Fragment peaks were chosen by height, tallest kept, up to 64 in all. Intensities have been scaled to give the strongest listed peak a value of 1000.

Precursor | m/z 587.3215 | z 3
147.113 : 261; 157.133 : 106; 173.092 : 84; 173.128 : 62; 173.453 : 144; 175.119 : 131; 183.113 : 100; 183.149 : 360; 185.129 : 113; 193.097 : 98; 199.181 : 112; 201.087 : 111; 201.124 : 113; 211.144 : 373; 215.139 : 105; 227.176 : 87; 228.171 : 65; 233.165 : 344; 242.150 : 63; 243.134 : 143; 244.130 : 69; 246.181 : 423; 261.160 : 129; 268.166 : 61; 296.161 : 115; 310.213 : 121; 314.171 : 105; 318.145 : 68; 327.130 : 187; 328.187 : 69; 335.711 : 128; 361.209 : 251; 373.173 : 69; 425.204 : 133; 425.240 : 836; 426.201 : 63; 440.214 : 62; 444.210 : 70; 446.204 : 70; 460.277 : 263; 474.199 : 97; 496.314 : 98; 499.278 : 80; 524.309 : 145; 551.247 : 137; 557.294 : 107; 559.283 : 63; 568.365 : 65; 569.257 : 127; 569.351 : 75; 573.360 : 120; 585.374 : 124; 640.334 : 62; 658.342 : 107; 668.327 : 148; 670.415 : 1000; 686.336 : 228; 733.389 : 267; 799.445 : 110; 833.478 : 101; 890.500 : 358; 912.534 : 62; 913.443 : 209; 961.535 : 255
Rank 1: EALESGVIAGYPLVDVK (0.99)
PTMs: none
Formula: C80H130N18O26
Calculated mass: 1758.9404 Da
Mass error: +1.3 ppm
Intensity explained: 67%
Cleavages seen: 12 of 16
Source protein: Elongation factor G (fusA, Q8R602)
Residues: 548-564
Order not shown by the fragments: E1-A2, E4-V7
What each peak is: {"147.113": "y1", "246.181": "y2", "361.209": "y3", "460.277": "y4", "573.360": "y5", "670.415": "y6", "335.711": "y6++", "833.478": "y7", "890.500": "y8", "961.535": "y9", "201.087": "b2", "314.171": "b3", "686.336": "b7", "228.171": "y2-H2O", "296.161": "b3-H2O", "425.204": "b4-H2O", "569.257": "b6-H2O", "668.327": "b7-H2O", "173.092": "a2", "658.342": "a7", "157.133": "int(AL-CO)", "183.149": "int(PL-CO)", "185.129": "int(AL)", "211.144": "int(PL)", "215.139": "int(LE-CO)", "242.150": "int(IAG)", "243.134": "int(LE)", "244.130": "int(SGV)", "310.213": "int(PLV)", "318.145": "int(GYP)", "328.187": "int(LVD)", "373.173": "int(ESGV)", "425.240": "int(PLVD)", "524.309": "int(PLVDV)"}

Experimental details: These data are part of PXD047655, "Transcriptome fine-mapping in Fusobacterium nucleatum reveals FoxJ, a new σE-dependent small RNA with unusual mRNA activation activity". The sample was sourced from Fusobacterium nucleatum subsp. nucleatum ATCC 23726. Experimental condition: strain: ATCC 23726; material: cells; genome: NZ_CP028109.1. The protease here was trypsin. Which instrument and fragmentation? Orbitrap Fusion and HCD.